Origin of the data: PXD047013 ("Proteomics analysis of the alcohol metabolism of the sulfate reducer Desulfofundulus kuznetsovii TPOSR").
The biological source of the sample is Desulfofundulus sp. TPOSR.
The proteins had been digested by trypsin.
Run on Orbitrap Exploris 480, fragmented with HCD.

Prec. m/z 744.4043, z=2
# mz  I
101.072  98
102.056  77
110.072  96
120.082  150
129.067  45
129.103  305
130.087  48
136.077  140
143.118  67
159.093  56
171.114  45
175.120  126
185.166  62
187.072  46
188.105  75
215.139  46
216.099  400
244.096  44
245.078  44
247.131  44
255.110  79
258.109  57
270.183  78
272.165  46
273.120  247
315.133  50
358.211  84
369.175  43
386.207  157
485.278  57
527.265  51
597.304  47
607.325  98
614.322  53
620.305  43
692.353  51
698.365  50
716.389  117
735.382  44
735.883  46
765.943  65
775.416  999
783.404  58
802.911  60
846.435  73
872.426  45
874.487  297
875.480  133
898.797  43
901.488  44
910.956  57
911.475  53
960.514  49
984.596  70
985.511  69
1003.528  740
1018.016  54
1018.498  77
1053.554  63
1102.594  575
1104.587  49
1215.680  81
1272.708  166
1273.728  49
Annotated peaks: 175.120 -> y1 +R, 775.416 -> y7, 874.487 -> y8 +V, 1003.528 -> y9 +E, 1102.594 -> y10 +V, 1215.680 -> y11 +L, 1272.708 -> y12 +G, 216.099 -> b2 +NT, 273.120 -> b3 +G, 386.207 -> b4 +L, 485.278 -> b5 +V, 614.322 -> b6 +E, 985.511 -> y9-H2O, 255.110 -> b3-H2O, 369.175 -> b4-NH3, 188.105 -> a2, 358.211 -> a4, 735.883 -> p-NH3++, 143.118 -> GL-CO internal, 171.114 -> GL internal, 215.139 -> TL internal, 270.183 -> GLV internal, 272.165 -> TGL internal, 102.056 -> Imm-E
Proposed sequence: NTGLVEVPMGTTLR
Estimated confidence: 99%
Next best: none
Elemental formula: C63H110N18O21S
Precursor mass error: +8.5 ppm
Matched intensity: 62%
Backbone bonds with an ion: 7 of 13
Precursor neutral mass: 1486.794 Da